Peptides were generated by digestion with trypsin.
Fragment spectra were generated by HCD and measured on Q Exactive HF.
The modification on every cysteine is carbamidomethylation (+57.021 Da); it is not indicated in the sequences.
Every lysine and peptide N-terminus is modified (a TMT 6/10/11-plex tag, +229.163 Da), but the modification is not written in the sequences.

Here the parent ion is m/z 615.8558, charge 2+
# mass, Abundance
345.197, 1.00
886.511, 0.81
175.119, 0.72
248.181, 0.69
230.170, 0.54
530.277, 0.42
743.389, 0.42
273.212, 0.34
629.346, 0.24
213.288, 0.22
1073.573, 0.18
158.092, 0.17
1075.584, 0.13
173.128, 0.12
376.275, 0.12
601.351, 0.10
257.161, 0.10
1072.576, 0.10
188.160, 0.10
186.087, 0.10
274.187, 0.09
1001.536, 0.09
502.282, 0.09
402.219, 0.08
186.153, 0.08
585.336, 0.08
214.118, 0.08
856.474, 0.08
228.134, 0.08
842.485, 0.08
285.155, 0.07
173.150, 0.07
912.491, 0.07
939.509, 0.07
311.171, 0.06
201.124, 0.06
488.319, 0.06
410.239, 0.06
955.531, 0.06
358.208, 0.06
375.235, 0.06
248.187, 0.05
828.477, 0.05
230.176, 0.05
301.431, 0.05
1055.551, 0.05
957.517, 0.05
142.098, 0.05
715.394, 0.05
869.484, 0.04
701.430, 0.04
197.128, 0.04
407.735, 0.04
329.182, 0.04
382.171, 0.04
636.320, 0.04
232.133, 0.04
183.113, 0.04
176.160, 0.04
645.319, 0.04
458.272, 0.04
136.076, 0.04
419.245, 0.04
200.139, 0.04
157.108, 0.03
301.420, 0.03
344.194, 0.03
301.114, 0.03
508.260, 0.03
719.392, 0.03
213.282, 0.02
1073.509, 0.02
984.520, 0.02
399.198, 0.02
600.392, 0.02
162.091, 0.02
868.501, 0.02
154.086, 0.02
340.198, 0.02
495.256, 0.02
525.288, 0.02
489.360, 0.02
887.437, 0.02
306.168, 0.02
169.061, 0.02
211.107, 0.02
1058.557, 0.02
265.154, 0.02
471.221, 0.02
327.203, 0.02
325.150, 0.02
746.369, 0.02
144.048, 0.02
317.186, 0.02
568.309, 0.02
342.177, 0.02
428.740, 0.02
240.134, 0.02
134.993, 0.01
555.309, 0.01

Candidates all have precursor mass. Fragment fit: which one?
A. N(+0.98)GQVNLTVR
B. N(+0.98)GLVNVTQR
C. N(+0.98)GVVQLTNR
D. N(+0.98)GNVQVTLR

A, sequence N(+0.98)GQVNLTVR.

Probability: 0.99
Fragment ions:
ion	m/z
b1	345.197
y8	886.511
y1	175.119
whole tag	230.170
b3	530.277
b5	743.389
b4	629.346
y1-NH3	158.092
internal-TV-CO	173.128
a4	601.351
y2-NH3	257.161
internal-GQ	186.087
y2	274.187
a3	502.282
b2	402.219
y5-NH3	585.336
internal-VN	214.118
b6	856.474
internal-QV	228.134
internal-GQV	285.155
b7-H2O	939.509
internal-NLT-H2O	311.171
internal-TV	201.124
y4	488.319
y3-NH3	358.208
y3	375.235
a6	828.477
b7	957.517
a5	715.394
y8-NH3	869.484
y6	701.430
internal-NLT	329.182
internal-TV-H2O	183.113
internal-QV-CO	200.139
y1-H2O	157.108
internal-GQVN	399.198
y8-H2O	868.501
internal-VNL	327.203
internal-QVN	342.177